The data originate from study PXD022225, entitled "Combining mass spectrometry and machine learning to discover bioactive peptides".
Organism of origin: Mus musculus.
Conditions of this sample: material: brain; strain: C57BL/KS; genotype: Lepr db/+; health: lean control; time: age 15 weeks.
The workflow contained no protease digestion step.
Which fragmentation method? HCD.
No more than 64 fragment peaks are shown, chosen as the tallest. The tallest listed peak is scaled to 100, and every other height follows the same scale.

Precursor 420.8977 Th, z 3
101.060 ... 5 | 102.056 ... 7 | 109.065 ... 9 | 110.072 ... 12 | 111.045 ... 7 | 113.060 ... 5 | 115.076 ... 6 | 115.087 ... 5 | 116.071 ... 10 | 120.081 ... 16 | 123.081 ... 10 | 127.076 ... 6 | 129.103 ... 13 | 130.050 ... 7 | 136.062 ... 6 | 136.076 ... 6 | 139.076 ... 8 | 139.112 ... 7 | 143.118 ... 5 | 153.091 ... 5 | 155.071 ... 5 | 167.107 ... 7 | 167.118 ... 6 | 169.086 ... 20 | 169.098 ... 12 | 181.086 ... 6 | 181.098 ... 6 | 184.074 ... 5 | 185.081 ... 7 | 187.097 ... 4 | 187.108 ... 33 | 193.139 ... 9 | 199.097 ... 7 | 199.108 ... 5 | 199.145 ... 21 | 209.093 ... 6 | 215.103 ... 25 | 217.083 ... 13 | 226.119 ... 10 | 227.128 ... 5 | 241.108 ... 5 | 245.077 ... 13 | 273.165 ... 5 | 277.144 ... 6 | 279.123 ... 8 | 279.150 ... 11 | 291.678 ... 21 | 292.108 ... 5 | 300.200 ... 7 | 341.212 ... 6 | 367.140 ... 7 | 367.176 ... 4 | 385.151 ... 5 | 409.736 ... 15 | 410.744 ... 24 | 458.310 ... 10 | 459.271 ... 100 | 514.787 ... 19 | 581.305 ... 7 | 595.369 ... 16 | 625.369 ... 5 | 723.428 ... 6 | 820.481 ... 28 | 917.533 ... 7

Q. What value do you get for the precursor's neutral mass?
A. It is 1259.671 Da, since (m/z − 1.00728) × 3 gives that value.

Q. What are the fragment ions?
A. y(4) (458.310), y(5) (595.369), y(6) (723.428), y(7) (820.481), y(7) 2+ (410.744), y(8) (917.533), y(8) 2+ (459.271), y(10) 2+ (581.305), b(2) (215.103), y(9)-H2O 2+ (514.787), a(2) (187.108), internal DE-CO (217.083), internal PQ (226.119), internal DE (245.077), immonium E (102.056), immonium H (110.072)

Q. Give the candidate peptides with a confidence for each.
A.
  VDEPPQHALRV, probability 99%

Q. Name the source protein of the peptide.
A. Phosphatidylethanolamine-binding protein 1 (Pebp1, P70296), residues 17 to 27.